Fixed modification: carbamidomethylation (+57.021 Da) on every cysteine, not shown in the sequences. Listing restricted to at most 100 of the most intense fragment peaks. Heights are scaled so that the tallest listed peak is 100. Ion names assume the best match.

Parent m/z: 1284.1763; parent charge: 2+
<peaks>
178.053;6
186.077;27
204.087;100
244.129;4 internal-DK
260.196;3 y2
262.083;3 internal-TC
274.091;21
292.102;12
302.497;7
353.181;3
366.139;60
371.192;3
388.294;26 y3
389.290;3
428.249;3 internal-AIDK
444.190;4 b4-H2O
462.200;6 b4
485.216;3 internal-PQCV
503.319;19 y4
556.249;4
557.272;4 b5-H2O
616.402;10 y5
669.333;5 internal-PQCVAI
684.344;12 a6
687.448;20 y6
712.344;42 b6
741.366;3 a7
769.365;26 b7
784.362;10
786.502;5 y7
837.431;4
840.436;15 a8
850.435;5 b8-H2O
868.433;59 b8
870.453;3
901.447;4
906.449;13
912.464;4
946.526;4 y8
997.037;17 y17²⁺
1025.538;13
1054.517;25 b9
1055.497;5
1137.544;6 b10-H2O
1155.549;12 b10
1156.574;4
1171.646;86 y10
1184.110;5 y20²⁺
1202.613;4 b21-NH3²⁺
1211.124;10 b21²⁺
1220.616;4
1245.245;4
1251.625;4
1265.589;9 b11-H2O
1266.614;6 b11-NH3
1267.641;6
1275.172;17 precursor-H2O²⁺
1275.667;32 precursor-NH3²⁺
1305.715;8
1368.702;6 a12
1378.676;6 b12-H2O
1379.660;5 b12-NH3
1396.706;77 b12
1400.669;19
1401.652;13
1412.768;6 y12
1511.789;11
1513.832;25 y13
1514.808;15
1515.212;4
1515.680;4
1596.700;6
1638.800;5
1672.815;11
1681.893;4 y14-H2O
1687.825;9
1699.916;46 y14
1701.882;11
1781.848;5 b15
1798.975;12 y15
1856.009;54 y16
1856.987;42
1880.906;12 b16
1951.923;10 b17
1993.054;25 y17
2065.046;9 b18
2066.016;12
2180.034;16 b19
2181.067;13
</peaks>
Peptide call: SITCIHGVWTQLPQCVAIDKLK
ID confidence: 99%
PTMs: only the fixed ones; Calculated monoisotopic mass: 2566.3400 Da; Error: -0.8 ppm; Share of listed intensity explained: 62%; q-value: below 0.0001; Source protein: Complement factor H (CFH, P08603); Residues: 730-751; Measured neutral mass: 2566.338 Da; Residues the ladder does not order: S1-I2, T3-C4, Q11-L12, P13-Q14

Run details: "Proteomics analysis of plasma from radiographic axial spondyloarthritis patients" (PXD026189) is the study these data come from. The sample was taken from Homo sapiens. Experimental condition: material: depleted plasma; treatment: adalimumab; clinical group: axial spondyloarthritis, non-responder. Proteolysis: trypsin. The experiment used Q Exactive HF as its mass spectrometer.